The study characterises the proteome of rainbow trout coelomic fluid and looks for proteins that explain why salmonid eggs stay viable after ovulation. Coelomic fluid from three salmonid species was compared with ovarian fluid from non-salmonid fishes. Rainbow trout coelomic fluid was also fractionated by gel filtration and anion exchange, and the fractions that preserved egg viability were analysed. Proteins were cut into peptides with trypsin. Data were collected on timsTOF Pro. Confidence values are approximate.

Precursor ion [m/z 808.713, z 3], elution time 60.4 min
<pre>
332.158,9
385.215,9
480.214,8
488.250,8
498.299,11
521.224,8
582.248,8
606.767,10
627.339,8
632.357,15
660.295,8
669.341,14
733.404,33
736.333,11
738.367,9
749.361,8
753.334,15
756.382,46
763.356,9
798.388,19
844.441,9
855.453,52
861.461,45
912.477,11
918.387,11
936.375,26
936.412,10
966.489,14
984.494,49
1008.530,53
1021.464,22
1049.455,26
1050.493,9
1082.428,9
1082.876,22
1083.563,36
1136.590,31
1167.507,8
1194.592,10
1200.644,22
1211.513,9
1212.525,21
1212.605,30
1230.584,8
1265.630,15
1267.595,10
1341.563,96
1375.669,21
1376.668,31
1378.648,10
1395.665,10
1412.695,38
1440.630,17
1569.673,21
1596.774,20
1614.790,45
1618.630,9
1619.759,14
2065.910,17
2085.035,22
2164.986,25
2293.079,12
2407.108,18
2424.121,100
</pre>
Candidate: MKVEGDM[Oxidation]EIYEVEVEELHTK
Confidence in the match: 99%
Modified residues: oxidation on M7 | Elemental formula: C104H166N24O38S2 | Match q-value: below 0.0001 | From protein: Zona pellucida sperm-binding protein 4-like (LOC116065541, A0A8D0A457) | Location: 240-259 | Precursor neutral mass: 2423.117 Da | Order taken from the database: G5-D6, M7-E8, H18-K20
Identified fragments: 385.215: y3 +HTK | 498.299: y4 +L | 627.339: y5 +E | 756.382: y6 +E | 855.453: y7 +V | 984.494: y8 +E | 1083.563: y9 +V | 1212.605: y10 +E | 1375.669: y11 +Y | 2065.910: y17 | 2164.986: y18 +V | 2293.079: y19 +K | 488.250: b4 | 660.295: b6 +GD | 936.375: b8 +M[Oxidation]E | 1049.455: b9 +I | 1212.525: b10 +Y | 606.767: b10^2 | 1341.563: b11 +E | 1440.630: b12 +V | 1569.673: b13 +E | 738.367: y6-H2O | 966.489: y8-H2O | 1194.592: y10-H2O | 1021.464: a9 | 2424.121: prec | 521.224: YEVE internal | 1376.668: y11+i
Likely interfering peptide: TTFEQFQTSDLAVK [z=2] - 632.357: y6 | 733.404: y7 | 861.461: y8 | 1008.530: y9 | 1136.590: y10 | 1265.630: y11 | 1412.695: y12